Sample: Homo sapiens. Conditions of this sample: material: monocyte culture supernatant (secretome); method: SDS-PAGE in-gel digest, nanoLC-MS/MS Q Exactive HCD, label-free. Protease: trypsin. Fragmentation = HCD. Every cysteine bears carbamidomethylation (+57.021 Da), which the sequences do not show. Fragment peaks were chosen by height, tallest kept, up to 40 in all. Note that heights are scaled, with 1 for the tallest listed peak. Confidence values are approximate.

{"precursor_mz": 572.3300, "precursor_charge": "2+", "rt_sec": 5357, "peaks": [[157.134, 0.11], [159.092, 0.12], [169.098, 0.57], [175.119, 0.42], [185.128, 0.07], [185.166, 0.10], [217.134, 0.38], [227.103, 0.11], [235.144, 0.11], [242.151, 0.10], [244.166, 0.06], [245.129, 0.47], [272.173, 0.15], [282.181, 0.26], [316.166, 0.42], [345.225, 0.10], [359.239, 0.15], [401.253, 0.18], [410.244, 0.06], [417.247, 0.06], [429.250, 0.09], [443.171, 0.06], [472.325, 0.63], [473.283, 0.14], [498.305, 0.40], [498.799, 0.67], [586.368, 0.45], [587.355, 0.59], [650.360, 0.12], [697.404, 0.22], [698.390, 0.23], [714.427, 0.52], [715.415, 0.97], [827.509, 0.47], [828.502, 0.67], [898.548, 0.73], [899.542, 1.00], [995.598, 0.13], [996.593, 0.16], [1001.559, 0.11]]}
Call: FPAIQN(deam)LALR 0.75 or FPAIQ(deam)NLALR 0.25
Positional isomers that this scan does not fully resolve.
From protein: Monocyte differentiation antigen CD14 (CD14, P08571) | Protein's organism: Homo sapiens
Identified fragments (first sequence):
157.134: int. AI-CO
169.098: int. PA
175.119: y1
185.128: int. AI
217.134: a2
242.151: int. IQ
245.129: b2
282.181: int. PAI
316.166: b3
359.239: y3
410.244: int. PAIQ
429.250: b4
472.325: y4
498.799: y9++
587.355: y5
698.390: y6-NH3
715.415: y6
828.502: y7
899.542: y8
996.593: y9